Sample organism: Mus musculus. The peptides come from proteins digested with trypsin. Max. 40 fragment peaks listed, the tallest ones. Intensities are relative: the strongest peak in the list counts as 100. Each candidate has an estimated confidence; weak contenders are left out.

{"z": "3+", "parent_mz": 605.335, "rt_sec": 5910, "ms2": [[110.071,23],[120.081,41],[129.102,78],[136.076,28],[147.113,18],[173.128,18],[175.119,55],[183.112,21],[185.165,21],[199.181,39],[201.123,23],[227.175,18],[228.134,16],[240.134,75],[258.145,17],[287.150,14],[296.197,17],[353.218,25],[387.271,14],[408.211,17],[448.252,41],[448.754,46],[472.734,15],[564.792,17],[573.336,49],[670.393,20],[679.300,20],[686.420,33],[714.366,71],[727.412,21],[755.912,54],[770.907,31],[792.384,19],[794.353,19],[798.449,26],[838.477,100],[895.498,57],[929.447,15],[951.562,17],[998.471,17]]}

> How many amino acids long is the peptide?
15 amino acid residues.

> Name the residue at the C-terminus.
Arginine, symbol R.

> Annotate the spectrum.
175.119 [y1 +R], 387.271 [y3 +IV], 573.336 [y5 +GE], 686.420 [y6 +L], 755.912 [y13 2+], 408.211 [b6 2+], 472.734 [b7 2+ +E], 564.792 [b9 2+ +AL], 714.366 [b12 2+ +LGE], 770.907 [b13 2+ +I], 287.150 [b2-NH3], 998.471 [b8-NH3], 120.081 [imm(F)]

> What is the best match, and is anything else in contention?
FRPREEEALLGEIVR
Match confidence: 0.99
Other possibilities: none in contention